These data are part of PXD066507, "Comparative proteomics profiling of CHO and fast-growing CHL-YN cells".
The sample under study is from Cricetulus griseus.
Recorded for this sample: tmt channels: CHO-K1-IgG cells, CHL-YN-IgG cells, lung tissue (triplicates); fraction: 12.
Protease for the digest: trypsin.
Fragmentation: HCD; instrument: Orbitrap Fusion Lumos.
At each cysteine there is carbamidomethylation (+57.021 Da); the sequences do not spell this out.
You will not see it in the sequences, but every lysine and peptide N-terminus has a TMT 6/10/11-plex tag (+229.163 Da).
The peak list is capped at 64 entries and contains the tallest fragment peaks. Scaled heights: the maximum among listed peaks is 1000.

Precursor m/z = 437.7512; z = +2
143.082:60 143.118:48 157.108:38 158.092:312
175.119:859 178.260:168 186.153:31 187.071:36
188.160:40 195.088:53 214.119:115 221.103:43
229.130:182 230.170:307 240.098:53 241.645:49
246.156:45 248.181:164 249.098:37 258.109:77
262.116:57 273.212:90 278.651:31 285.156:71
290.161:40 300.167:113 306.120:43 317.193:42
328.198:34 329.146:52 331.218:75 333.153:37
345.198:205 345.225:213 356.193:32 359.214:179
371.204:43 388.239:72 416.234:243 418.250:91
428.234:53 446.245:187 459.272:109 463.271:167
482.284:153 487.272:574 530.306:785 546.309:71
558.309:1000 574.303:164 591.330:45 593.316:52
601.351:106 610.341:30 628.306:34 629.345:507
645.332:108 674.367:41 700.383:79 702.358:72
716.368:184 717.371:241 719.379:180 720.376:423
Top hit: DAAAAAR (confidence 0.99)
Chemical formula: C33[13C]4H64N11[15N]O12 | Monoisotopic mass: 873.4871 Da | Explained intensity: 60% | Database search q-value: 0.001 | Measured neutral mass: 873.488 Da
Assigned peaks: int(AA) (143.082), y1-H2O (157.108), y1-NH3 (158.092), y1 (175.119), int(AAA) (214.119), y2-NH3 (229.130), cleaved tag (230.170), y2 (246.156), int(AAAA) (285.156), y3-NH3 (300.167), y3 (317.193), b1 (345.198), y4-NH3 (371.204), a2 (388.239), b2 (416.234), y5 (459.272), b3 (487.272), y6 (530.306), b4 (558.309), a5 (601.351), b5 (629.345), b6 (700.383)
Likely co-fragmented peptide: ESQQQHGLR (3+), giving y3 (345.225), b2 (446.245), y4 (482.284), b3 (574.303), y5 (610.341), b4 (702.358)